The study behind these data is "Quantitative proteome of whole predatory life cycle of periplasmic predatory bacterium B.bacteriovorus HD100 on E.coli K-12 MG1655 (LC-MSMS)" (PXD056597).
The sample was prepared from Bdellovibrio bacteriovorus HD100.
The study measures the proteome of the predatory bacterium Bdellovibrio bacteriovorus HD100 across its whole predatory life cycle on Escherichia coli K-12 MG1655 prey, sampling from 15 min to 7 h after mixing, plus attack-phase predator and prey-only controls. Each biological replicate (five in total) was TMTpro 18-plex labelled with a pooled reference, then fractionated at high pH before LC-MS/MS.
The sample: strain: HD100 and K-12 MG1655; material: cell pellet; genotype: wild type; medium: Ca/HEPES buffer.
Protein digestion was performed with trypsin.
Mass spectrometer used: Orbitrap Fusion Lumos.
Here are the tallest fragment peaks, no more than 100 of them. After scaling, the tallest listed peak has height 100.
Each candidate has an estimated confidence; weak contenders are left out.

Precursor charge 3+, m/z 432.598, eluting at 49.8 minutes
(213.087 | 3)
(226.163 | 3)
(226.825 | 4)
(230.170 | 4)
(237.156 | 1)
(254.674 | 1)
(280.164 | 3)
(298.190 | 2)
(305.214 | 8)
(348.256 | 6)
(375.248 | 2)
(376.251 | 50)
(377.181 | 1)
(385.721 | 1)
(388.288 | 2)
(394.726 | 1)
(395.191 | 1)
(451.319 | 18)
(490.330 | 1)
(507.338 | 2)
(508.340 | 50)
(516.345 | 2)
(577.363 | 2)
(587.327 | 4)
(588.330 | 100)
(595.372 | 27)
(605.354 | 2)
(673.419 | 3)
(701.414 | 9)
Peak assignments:
451.319: y1 +K(tmtpro)
226.163: y1 2+
508.340: y2 +G
254.674: y2 2+
595.372: y3 +S
298.190: y3 2+
376.251: b1 +(tmtpro)-A
588.330: b3 +PD
701.414: b4 +L
490.330: y2-H2O
577.363: y3-H2O
348.256: a1
673.419: a4
213.087: internal PD
305.214: cleaved tag
Top hit: (tmtpro)-APDLSGK(tmtpro)
Confidence: 99%
Bond coverage: 5 of 6
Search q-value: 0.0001
Species: Bdellovibrio bacteriovorus
Measured neutral mass: 1294.772 Da
Stretches of unproven order: P2-D3